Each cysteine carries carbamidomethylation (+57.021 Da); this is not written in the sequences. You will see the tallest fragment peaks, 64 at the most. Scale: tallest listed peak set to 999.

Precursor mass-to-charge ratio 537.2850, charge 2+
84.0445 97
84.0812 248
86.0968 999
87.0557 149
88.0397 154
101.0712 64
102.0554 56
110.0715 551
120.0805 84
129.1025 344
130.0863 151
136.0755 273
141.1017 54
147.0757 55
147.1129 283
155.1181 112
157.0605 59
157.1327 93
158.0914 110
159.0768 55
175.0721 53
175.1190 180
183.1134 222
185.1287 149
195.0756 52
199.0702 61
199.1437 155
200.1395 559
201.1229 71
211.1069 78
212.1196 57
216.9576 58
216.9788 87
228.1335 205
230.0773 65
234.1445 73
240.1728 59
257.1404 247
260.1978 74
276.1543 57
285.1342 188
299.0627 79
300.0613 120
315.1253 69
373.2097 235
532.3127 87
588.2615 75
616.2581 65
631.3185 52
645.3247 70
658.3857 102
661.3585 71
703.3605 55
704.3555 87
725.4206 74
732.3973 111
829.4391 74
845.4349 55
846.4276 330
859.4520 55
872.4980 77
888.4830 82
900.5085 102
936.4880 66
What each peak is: 86.10 imm L/I | 200.14 a2 | 129.10 y1-H2O | 846.43 y8 | 147.11 y1 | 84.08 imm K-NH3 | 228.13 b2 | 130.09 y1-NH3 | 87.06 a1 | 732.40 y7 | 84.04 imm E-H2O | 532.31 y5 | 211.11 b2-NH3 | 234.14 y2 | 661.36 y6 | 102.06 imm E
First choice: NLNAELNASK, 99%
Monoisotopic mass: 1072.5513 Da
Share of listed intensity explained: 43%
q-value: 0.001
Protein match: Isoform 3 of Dystonin (DST, Q03001-3)
Protein positions: 1683-1692
Taxon: Homo sapiens
Measured neutral mass: 1072.555 Da

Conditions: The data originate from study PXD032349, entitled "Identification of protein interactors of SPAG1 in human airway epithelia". Sample from Homo sapiens. The enzyme used for digestion was trypsin. Note that the data were acquired on Q Exactive HF with HCD fragmentation.